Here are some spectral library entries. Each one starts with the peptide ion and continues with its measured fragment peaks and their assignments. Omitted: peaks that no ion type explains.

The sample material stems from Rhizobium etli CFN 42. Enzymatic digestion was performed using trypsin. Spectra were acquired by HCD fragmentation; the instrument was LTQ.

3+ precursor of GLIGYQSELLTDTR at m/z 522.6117
136.076   401 (immonium Y);
143.118   370 (a2);
171.113   155 (b2);
175.119   500 (y1);
276.167   999 (y2);
391.195   194 (y3);
492.242   704 (y4);
605.326   566 (y5);
718.413   283 (y6);
847.451   134 (y7);
916.474   141 (y8-H2O);
934.486   281 (y8)
Estimated probability: 0.99

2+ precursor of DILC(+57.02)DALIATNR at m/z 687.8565
133.043   55 (immonium C(cam));
175.119   278 (y1);
201.124   715 (a2);
229.119   538 (b2);
274.123   114 (int LC(+57.02));
276.066   70 (int C(+57.02)D);
289.163   81 (y2);
300.156   55 (int DAL);
342.203   144 (b3);
347.103   125 (int C(+57.02)DA);
389.150   146 (int LC(+57.02)D);
390.210   177 (y3);
460.187   146 (int LC(+57.02)DA);
461.248   566 (y4);
508.256   129 (y9-H2O++);
574.332   552 (y5);
758.455   400 (y7);
801.382   60 (b7);
873.481   788 (y8);
1016.487   46 (y9-NH3);
1033.512   999 (y9);
1146.597   396 (y10)
Estimated probability: 0.99

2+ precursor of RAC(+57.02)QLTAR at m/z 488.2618
112.087   114 (immonium R-NH3);
157.109   124 (y1-H2O);
158.093   187 (y1-NH3);
175.119   824 (y1);
229.130   136 (y2-NH3);
246.157   170 (y2);
356.683   74 (b6-H2O++);
479.257   75 (p-H2O++);
479.749   999 (p-NH3++);
629.322   147 (b5);
730.369   168 (b6);
748.382   107 (y6);
773.409   153 (a7);
801.405   217 (b7);
819.415   204 (y7)
Estimated probability: 0.99